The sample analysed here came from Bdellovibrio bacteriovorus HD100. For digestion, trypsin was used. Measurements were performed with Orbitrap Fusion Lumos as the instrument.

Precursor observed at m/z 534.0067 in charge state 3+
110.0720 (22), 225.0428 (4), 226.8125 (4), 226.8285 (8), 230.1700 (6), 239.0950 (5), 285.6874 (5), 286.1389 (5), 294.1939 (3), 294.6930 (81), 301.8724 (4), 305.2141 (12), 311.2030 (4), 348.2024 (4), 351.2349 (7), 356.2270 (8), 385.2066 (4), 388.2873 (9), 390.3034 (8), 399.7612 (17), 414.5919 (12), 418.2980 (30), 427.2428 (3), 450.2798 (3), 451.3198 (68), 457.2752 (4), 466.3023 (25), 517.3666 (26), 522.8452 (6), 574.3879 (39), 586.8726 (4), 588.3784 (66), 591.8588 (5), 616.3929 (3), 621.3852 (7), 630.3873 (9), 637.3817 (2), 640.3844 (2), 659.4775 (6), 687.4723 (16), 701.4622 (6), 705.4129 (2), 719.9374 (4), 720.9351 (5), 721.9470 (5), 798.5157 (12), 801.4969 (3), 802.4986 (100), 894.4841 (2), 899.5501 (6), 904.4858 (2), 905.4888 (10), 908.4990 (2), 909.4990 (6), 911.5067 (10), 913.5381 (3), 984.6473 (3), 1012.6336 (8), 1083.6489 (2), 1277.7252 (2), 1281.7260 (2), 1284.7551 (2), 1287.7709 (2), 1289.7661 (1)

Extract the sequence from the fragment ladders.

The precursor at m/z 534.0067 with charge 3+ has a neutral mass of 1598.998 Da.

y series, read from the C-terminus, starting from water plus a proton (19.018):
y1 451.3198: +432.3020 = K(+304.21)
y2 588.3784: +137.0586 = H
y3 701.4622: +113.0838 = L/I
y4 798.5157: +97.0535 = P
y5 913.5381: +115.0224 = D
y7 1083.6489: +170.1108 = a gap, perhaps A + V, or G + L/I
Difference between MH+ and the last y ion: 516.36 = a gap, perhaps L/I + V, after taking off the terminal +304.21

b-ion ladder, read starting at the N-terminus, from a single proton (1.007):
b1 418.2980: +417.2907 = L/I with the terminal +304.21
b2 517.3666: +99.0686 = V
b3 574.3879: +57.0213 = G
b4 687.4723: +113.0844 = L/I
b5 802.4986: +115.0263 = D
b6 899.5501: +97.0515 = P
b7 1012.6336: +113.0835 = L/I
Final b -> MH+ less water: 569.36 = a gap, perhaps H + K(+304.21)

So the match is (tmtpro)-LVGLDPIHK(tmtpro), and its mass works out to 1599.001 Da. The mass differences alone cannot distinguish L from I.

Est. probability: 0.99
Annotation: imm H (110.0720), int GLD (286.1389), y2++ (294.6930), whole tag (305.2141), int PIH (348.2024), y3++ (351.2349), int VGLD (385.2066), a1 (390.3034), y4++ (399.7612), b1 (418.2980), y1 (451.3198), y5++ (457.2752), b2 (517.3666), b3 (574.3879), y2 (588.3784), y8++ (591.8588), a4 (659.4775), b4 (687.4723), y3 (701.4622), y4 (798.5157), b5 (802.4986), b6 (899.5501), y5 (913.5381), a7 (984.6473), b7 (1012.6336), y7 (1083.6489)